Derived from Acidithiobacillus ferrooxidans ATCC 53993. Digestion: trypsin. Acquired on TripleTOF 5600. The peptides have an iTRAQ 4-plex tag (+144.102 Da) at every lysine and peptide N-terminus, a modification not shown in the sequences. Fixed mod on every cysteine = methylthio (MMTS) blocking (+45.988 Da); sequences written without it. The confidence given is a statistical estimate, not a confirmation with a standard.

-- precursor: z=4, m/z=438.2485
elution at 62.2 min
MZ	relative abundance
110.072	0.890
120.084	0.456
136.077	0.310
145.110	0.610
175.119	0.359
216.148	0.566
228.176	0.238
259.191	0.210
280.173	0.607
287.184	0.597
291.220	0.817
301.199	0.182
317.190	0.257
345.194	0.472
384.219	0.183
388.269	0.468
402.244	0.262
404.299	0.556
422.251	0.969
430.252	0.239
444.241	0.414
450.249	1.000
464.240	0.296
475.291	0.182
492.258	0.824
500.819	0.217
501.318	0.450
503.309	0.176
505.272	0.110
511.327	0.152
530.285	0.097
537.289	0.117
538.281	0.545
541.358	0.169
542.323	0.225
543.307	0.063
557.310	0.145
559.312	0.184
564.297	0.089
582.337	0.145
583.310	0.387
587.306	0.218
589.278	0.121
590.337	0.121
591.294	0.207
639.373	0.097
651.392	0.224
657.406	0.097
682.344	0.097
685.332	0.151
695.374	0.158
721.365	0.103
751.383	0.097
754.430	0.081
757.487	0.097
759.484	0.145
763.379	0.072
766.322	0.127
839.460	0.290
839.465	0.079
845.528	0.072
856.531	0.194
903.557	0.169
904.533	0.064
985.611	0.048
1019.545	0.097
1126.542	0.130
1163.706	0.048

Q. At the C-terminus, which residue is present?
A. Arginine, written R.

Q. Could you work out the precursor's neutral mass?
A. Neutral mass = 4 × (m/z − 1.00728) = 1748.965 Da.

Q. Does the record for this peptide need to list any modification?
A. The answer is no.

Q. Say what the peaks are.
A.
ion	m/z
y1	175.119
y7²⁺	500.819
y8	1163.706
b1	216.148
b2	287.184
b3	450.249
b4	587.306
a2	259.191
a3	422.251
a4	559.312
Imm-H	110.072
Imm-Y	136.077
intact tag	145.110

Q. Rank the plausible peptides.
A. AAYHYPEKITLR, 99%

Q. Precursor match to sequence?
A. The theoretical value, m/z 438.2527, yields a relative error of -9.6 ppm.